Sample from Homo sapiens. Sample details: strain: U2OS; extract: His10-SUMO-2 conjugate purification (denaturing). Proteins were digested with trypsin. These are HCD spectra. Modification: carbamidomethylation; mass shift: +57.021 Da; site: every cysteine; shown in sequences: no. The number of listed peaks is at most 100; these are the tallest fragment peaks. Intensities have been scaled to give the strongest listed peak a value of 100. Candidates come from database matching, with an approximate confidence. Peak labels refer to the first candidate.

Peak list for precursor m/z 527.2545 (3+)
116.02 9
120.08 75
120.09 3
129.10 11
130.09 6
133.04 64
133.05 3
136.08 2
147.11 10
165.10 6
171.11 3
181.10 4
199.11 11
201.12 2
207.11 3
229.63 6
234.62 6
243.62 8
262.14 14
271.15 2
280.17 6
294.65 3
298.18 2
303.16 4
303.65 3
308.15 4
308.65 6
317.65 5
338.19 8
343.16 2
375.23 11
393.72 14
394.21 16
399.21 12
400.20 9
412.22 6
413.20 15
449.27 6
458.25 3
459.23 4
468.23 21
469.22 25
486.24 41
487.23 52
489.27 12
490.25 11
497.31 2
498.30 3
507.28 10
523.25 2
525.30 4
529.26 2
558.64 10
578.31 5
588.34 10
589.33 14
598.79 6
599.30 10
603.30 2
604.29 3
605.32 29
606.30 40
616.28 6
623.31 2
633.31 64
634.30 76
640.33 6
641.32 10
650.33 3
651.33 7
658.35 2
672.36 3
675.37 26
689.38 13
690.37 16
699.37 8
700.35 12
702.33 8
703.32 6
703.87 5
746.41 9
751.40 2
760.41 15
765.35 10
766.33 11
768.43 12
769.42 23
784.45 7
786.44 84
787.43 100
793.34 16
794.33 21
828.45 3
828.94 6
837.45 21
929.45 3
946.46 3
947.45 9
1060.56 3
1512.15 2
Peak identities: 147.11 y1, 262.14 y2, 375.23 y3, 490.25 y4, 589.33 y5, 690.37 y6, 787.43 y7, 394.21 y7++, 947.45 y8, 271.15 b2, 399.21 b3, 486.24 b4, 243.62 b4++, 633.31 b5, 793.34 b6, 129.10 y1-H2O, 130.09 y1-NH3, 672.36 y6-H2O, 769.42 y7-H2O, 929.45 y8-H2O, 703.32 y12-H2O++, 468.23 b4-H2O, 469.22 b4-NH3, 234.62 b4-H2O++, 616.28 b5-NH3, 308.15 b5-H2O++, 308.65 b5-NH3++, 458.25 a4, 605.32 a5, 765.35 a6, 171.11 int. PT-CO, 181.10 int. PT-H2O, 199.11 int. PT, 201.12 int. TV, 280.17 int. PTV-H2O, 298.18 int. PTV, 413.20 int. PTVN[Deamidated], 641.32 int. PTVN[Deamidated]LD, 120.08 Imm-F, 133.04 Imm-C(cam)
Interpretation: RNQSFCPTVN[Deamidated]LDK
Probability: 0.65
Not ruled out: RNQ[Deamidated]SFCPTVNLDK (prob. 0.30)
Localization is not certain.
Protein match: Large ribosomal subunit protein uL15 (RPL27A, P46776)
Protein positions: 65-77
Organism: Homo sapiens
Measured neutral mass: 1578.742 Da